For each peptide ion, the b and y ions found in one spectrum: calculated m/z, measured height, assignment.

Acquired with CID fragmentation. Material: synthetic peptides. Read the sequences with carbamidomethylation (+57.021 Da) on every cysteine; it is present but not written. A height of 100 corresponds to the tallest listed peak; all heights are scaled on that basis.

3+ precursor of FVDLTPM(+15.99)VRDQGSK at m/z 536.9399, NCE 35
BEGIN PEAKS
247.144 = 13 b(2)
362.171 = 5 b(3)
419.225 = 2 y(4)
475.255 = 2 b(4)
517.258 = 11 y(9)(2+)
567.782 = 9 y(10)(2+)
576.303 = 4 b(5)
595.797 = 1 b(10)(2+)
624.324 = 7 y(11)(2+)
673.356 = 8 b(6)
681.838 = 100 y(12)(2+)
690.353 = 2 y(6)
731.853 = 6 b(13)(2+)
END PEAKS

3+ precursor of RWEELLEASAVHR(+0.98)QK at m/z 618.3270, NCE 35
BEGIN PEAKS
236.619 = 2 b(3)(2+)
275.171 = 55 y(2)
285.161 = 7 y(4)(2+)
301.140 = 5 b(4)(2+)
334.696 = 6 y(5)(2+)
343.188 = 9 b(2)
357.682 = 9 b(5)(2+)
370.214 = 8 y(6)(2+)
413.730 = 22 y(7)(2+)
414.224 = 12 b(6)(2+)
432.257 = 38 y(3)
449.249 = 33 y(8)(2+)
472.230 = 15 b(3)
478.745 = 49 b(7)(2+)
513.770 = 19 y(9)(2+)
514.264 = 61 b(8)(2+)
557.780 = 32 b(9)(2+)
569.315 = 85 y(4)
570.312 = 20 y(10)(2+)
601.273 = 56 b(4)
626.854 = 5 y(11)(2+)
642.833 = 15 b(11)(2+)
668.384 = 57 y(5)
691.375 = 16 y(12)(2+)
711.362 = 71 b(12)(2+)
714.357 = 100 b(5)
739.421 = 29 y(6)
755.897 = 4 y(13)(2+)
789.905 = 16 b(13)(2+)
826.453 = 45 y(7)
827.441 = 88 b(6)
848.936 = 12 y(14)(2+)
853.934 = 84 b(14)(2+)
897.490 = 33 y(8)
956.484 = 79 b(7)
1026.533 = 16 y(9)
1027.521 = 24 b(8)
1114.553 = 6 b(9)
1185.590 = 25 b(10)
1284.658 = 30 b(11)
1421.717 = 1 b(12)
END PEAKS

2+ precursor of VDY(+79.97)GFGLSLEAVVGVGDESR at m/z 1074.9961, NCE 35
BEGIN PEAKS
391.194 = 14 y(3)
458.132 = 6 b(3)
506.221 = 5 y(4)
515.154 = 3 b(4)
563.242 = 47 y(5)
615.820 = 5 y(12)(2+)
659.336 = 2 y(13)(2+)
662.310 = 14 y(6)
715.878 = 5 y(14)(2+)
719.332 = 100 y(7)
818.400 = 85 y(8)
832.328 = 21 b(7)
846.434 = 17 y(17)(2+)
917.469 = 43 y(9)
919.360 = 16 b(8)
967.948 = 19 y(18)(2+)
988.506 = 43 y(10)
1025.462 = 74 y(19)(2+)
1032.444 = 33 b(9)
1117.548 = 47 y(11)
1161.486 = 17 b(10)
1230.632 = 21 y(12)
1232.523 = 20 b(11)
1317.664 = 47 y(13)
1331.592 = 41 b(12)
1430.749 = 58 y(14)
1487.770 = 32 y(15)
1586.750 = 32 b(15)
1634.838 = 8 y(16)
1643.772 = 2 b(16)
1691.860 = 7 y(17)
1758.799 = 6 b(17)
1887.841 = 6 b(18)
1974.873 = 2 b(19)
END PEAKS

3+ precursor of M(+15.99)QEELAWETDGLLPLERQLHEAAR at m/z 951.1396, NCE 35
BEGIN PEAKS
276.101 = 2 b(2)
405.144 = 4 b(3)
490.773 = 2 y(8)(2+)
534.186 = 7 b(4)
555.294 = 2 y(9)(2+)
583.295 = 2 y(5)
611.836 = 2 y(10)(2+)
647.271 = 5 b(5)
660.363 = 28 y(11)(2+)
716.905 = 14 y(12)(2+)
718.308 = 11 b(6)
773.447 = 2 y(13)(2+)
801.957 = 67 y(14)(2+)
824.437 = 2 y(7)
859.471 = 15 y(15)(2+)
904.387 = 5 b(7)
909.995 = 32 y(16)(2+)
974.516 = 48 y(17)(2+)
980.538 = 2 y(8)
1014.491 = 1 b(17)(2+)
1033.430 = 4 b(8)
1067.556 = 100 y(18)(2+)
1103.074 = 93 y(19)(2+)
1109.581 = 2 y(9)
1134.477 = 2 b(9)
1135.062 = 1 b(19)(2+)
1159.616 = 42 y(20)(2+)
1203.592 = 2 b(20)(2+)
1224.138 = 36 y(21)(2+)
1249.504 = 4 b(10)
1268.113 = 1 b(21)(2+)
1288.659 = 44 y(22)(2+)
1306.526 = 2 b(11)
1339.150 = 2 b(23)(2+)
1352.688 = 4 y(23)(2+)
1419.610 = 1 b(12)
1532.694 = 2 b(13)
END PEAKS

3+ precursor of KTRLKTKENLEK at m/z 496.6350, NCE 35
BEGIN PEAKS
147.113 = 4 y(1)
276.155 = 4 y(2)
314.219 = 4 b(5)(2+)
364.742 = 2 b(6)(2+)
380.714 = 4 y(6)(2+)
389.239 = 2 y(3)
428.790 = 12 b(7)(2+)
431.237 = 14 y(7)(2+)
503.282 = 4 y(4)
606.875 = 20 b(10)(2+)
627.430 = 14 b(5)
629.878 = 4 y(10)(2+)
632.325 = 16 y(5)
671.396 = 100 b(11)(2+)
680.401 = 67 y(11)(2+)
760.420 = 4 y(6)
861.468 = 4 y(7)
END PEAKS

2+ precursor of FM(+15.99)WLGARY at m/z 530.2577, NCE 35
BEGIN PEAKS
182.081 = 3 y(1)
295.111 = 26 b(2)
338.182 = 7 y(2)
383.206 = 2 y(6)(2+)
409.219 = 5 y(3)
439.721 = 30 b(7)(2+)
456.723 = 6 y(7)(2+)
466.241 = 50 y(4)
481.190 = 25 b(3)
579.325 = 25 y(5)
594.274 = 15 b(4)
651.296 = 2 b(5)
722.333 = 3 b(6)
765.404 = 100 y(6)
878.434 = 4 b(7)
912.440 = 2 y(7)
END PEAKS